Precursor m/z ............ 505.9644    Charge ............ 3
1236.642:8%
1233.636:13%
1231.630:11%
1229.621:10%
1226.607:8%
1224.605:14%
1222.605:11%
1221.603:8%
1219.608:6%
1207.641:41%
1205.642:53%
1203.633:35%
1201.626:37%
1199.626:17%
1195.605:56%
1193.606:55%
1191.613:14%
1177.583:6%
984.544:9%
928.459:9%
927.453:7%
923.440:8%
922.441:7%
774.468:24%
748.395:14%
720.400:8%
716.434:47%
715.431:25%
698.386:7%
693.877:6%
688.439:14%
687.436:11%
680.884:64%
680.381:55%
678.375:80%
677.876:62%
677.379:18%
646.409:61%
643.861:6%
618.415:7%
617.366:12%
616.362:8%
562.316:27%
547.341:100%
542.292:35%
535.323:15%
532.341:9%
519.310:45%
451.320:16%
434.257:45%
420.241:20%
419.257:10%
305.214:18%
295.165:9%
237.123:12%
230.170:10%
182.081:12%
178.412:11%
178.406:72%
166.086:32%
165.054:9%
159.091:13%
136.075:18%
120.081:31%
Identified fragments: -
Top hit: unidentified
Neutral mass: 1514.871 Da

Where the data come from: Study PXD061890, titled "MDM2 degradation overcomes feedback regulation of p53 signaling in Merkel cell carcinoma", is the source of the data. Sample origin: Homo sapiens. Cleaved with trypsin. Mass spectrometer Orbitrap Fusion Lumos, fragmentation HCD.